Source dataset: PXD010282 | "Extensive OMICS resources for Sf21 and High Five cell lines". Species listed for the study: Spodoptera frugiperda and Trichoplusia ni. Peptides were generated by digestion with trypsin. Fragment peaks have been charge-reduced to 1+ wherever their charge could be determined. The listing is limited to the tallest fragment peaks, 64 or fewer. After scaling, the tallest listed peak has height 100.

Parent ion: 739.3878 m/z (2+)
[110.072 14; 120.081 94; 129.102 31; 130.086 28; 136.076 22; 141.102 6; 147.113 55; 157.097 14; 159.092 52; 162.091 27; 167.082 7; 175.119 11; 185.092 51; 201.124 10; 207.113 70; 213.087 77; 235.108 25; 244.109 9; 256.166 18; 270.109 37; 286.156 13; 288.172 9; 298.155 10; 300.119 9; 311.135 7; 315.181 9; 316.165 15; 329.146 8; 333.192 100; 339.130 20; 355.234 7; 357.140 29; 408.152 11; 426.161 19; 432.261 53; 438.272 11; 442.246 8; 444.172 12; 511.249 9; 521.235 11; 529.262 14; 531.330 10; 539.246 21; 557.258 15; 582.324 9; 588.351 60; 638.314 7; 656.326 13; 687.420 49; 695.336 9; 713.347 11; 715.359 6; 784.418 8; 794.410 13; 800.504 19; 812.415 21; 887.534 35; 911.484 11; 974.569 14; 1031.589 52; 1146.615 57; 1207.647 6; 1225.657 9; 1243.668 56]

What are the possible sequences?
1) FSPDGSSIVGVVWK (almost certain, 99%)

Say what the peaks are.
ion	m/z
y1	147.113
y2	333.192
y3	432.261
y4	531.330
y5	588.351
y6	687.420
y7	800.504
y8	887.534
y9	974.569
y10	1031.589
y11	1146.615
y12	1243.668
b2	235.108
y1-H2O	129.102
y1-NH3	130.086
y2-H2O	315.181
y2-NH3	316.165
y12-H2O	1225.657
a2	207.113
int(VG)	157.097
int(SP-H2O)	167.082
int(SP)	185.092
int(SI)	201.124
int(PD)	213.087
int(VGV)	256.166
int(PDG)	270.109
int(VW)	286.156
int(SPD)	300.119
int(VGVV)	355.234
int(SPDG)	357.140
int(GVVW)	442.246
int(PDGSS)	444.172
int(PDGSSI)	557.258
F immonium	120.081
W immonium	159.092

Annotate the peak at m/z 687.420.
The peak at m/z 687.420 comes from y6, that is, the last 6 residues (VGVVWK), charge 1+.

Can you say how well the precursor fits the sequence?
With a calculated m/z of 739.3879, the error comes to -0.2 ppm.